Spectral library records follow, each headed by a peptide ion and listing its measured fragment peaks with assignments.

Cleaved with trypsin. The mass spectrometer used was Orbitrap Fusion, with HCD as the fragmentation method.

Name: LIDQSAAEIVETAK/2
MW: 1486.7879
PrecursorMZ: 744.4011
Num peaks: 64
129.102 4 y1-H2O
133.061 8
147.112 6 y1
187.071 2
199.180 100 a2
201.086 2 int. AE
201.123 2 y2-NH3
216.097 4 int. QS
218.149 6 y2
226.082 3
227.066 4
227.175 35 b2
229.118 5 int. ID
230.113 3 int. SAA
244.092 20 int. DQ
296.087 3
313.114 7 int. DQS-H2O
314.098 3
319.197 14 y3
331.124 8 int. DQS
341.145 4
342.202 17 b3
357.176 5 int. IDQ
359.156 3 int. SAAE
359.228 6
367.124 2
384.151 6
385.207 2 int. AAEI
402.161 3 int. DQSA
426.198 3
430.229 4 y4-H2O
448.239 15 y4
470.260 2 b4
472.240 3
547.308 15 y5
557.292 4 b5
564.797 3 y11-H2O(2+)
602.241 3
660.392 9 y6
715.325 4
789.434 12 y7
790.438 18
860.470 21 y8
885.459 4
889.508 7
892.516 3
931.507 17 y9
1002.588 4
1004.595 3
1018.538 26 y10
1019.542 26 y10 13C
1073.628 3
1075.631 2
1129.575 4 y11-NH3
1130.575 5 y11-NH3 13C
1146.597 6 y11
1147.599 6 y11 13C
1148.602 7 y11 13C2
1243.616 2 y12-H2O
1244.610 4
1245.609 5
1261.624 25 y12
1262.626 32 y12 13C
1263.630 33 y12 13C2
Assignment confidence: 99%